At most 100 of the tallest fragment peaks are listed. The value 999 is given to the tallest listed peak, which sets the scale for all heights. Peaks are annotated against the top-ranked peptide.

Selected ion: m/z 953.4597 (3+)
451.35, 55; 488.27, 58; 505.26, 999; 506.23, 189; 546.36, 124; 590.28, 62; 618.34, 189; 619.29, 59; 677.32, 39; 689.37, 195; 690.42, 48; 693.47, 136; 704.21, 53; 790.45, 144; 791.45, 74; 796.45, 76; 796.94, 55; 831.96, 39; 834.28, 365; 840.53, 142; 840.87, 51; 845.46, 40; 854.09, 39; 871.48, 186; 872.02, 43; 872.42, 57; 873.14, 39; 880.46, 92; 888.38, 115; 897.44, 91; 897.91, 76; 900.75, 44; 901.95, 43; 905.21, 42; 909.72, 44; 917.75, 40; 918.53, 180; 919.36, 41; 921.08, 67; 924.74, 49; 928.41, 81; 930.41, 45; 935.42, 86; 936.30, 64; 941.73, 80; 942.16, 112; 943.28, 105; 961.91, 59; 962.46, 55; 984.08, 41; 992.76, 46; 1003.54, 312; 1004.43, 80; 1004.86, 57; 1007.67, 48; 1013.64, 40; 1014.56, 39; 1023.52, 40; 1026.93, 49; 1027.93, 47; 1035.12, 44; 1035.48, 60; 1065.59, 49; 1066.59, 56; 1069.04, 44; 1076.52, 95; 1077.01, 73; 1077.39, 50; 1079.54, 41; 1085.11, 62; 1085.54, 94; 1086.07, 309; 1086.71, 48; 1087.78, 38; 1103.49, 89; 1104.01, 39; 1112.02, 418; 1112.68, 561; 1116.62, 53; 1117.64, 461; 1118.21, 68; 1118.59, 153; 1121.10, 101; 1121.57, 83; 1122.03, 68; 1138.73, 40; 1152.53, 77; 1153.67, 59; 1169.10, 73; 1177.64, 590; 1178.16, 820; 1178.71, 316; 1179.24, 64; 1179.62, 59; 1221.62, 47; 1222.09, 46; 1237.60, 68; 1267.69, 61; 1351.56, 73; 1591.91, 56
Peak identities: {"y4": 505.26, "y5": 618.34, "y6": 689.37, "y7": 790.45, "y8": 918.53, "y9": 1065.59, "y10": 1152.53, "y11": 1267.69, "y15^2": 871.48, "y16^2": 928.41, "b2": 546.36, "b3": 693.47, "b4": 840.53, "b5": 1003.54, "b6": 1117.64, "b10": 1591.91, "b10^2": 796.45, "b12^2": 897.44, "b15^2": 1085.54, "b16^2": 1121.10, "b17^2": 1177.64, "y4-NH3": 488.27, "b12-H2O^2": 888.38, "b15-H2O^2": 1076.52, "b16-H2O^2": 1112.02, "y4 iso1": 506.23, "y5 iso1": 619.29, "y6 iso1": 690.42, "y7 iso1": 791.45, "y8 iso1": 919.36, "b5 iso1": 1004.43, "y10 iso1": 1153.67}
Best match: [+304.2071]-QIFFYNPDDFDSFQTAISENR (99%)
PTMs: a TMTpro tag on the N-terminus; Formula: C124[13C]7H185N29[15N]2O41; Calculated mass: 2857.3520 Da

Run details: The sample under study is from Macaca mulatta. Sample conditions: run type: fraction series; material: seminal fluid; mixed conditions: pre-THC, moderate THC, heavy THC and post-discontinuation samples plus pooled reference. enzyme=trypsin. Acquired on Orbitrap Fusion. Fragment m/z values are accurate only to about 0.5.